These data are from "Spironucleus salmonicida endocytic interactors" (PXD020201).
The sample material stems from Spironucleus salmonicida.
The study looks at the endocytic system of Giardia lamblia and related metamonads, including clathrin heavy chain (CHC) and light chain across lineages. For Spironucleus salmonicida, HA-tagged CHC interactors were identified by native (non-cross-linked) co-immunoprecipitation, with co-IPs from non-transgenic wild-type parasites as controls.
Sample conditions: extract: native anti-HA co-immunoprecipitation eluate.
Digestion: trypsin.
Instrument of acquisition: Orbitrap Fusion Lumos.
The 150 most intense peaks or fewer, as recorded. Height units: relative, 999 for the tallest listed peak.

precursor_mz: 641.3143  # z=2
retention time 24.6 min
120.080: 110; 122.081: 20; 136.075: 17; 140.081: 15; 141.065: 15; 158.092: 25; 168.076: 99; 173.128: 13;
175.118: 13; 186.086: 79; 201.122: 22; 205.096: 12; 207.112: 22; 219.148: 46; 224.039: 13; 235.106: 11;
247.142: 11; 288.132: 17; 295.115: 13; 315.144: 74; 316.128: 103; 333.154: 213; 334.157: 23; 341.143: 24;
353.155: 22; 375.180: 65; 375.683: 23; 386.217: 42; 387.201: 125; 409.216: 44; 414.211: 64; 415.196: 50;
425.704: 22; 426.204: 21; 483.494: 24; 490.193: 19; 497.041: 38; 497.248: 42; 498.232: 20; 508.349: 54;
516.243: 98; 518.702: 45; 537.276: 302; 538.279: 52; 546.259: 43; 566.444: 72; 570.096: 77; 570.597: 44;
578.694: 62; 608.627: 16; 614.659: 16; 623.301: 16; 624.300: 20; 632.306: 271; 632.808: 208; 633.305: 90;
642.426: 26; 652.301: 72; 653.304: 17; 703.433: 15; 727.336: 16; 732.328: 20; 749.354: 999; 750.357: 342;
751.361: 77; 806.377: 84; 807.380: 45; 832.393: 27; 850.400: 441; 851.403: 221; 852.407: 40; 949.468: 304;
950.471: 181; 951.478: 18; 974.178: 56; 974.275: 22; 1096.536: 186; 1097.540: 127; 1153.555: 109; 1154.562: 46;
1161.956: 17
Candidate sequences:
#1 QGFVTPDQFSR - almost certain, 99%
PTMs: none
Molecular formula: C57H84N16O18
Mass error: -0.7 ppm
Intensity explained: 82%
Bonds covered: 9 of 10
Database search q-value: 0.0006
Residues the ladder does not order: F9-S10
Matched peaks:
* 175.118 = y(1)+
* 409.216 = y(3)+
* 537.276 = y(4)+
* 652.301 = y(5)+
* 749.354 = y(6)+
* 375.180 = y(6)++
* 850.400 = y(7)+
* 425.704 = y(7)++
* 949.468 = y(8)+
* 1096.536 = y(9)+
* 1153.555 = y(10)+
* 186.086 = b(2)+
* 333.154 = b(3)+
* 732.328 = y(6)-NH3+
* 832.393 = y(7)-H2O+
* 168.076 = b(2)-H2O+
* 315.144 = b(3)-H2O+
* 316.128 = b(3)-NH3+
* 414.211 = b(4)-H2O+
* 415.196 = b(4)-NH3+
* 516.243 = b(5)-NH3+
* 727.336 = b(7)-H2O+
* 158.092 = a(2)+
* 632.306 = precursor-H2O++
* 173.128 = int. VT-CO
* 201.122 = int. VT
* 205.096 = int. GF
* 207.112 = int. FS-CO
* 219.148 = int. FV-CO
* 235.106 = int. FS
* 247.142 = int. FV
* 341.143 = int. PDQ
* 120.080 = Imm-F
* 334.157 = b(3)+ isotope
* 375.683 = y(6)++ isotope
* 426.204 = y(7)++ isotope
* 538.279 = y(4)+ isotope
* 632.808 = precursor-H2O++ isotope
* 633.305 = precursor-H2O++ 2nd isotope
* 653.304 = y(5)+ isotope
* 750.357 = y(6)+ isotope
* 751.361 = y(6)+ 2nd isotope
* 851.403 = y(7)+ isotope
* 852.407 = y(7)+ 2nd isotope
* 950.471 = y(8)+ isotope
* 951.478 = y(8)+ 2nd isotope
* 1097.540 = y(9)+ isotope
* 1154.562 = y(10)+ isotope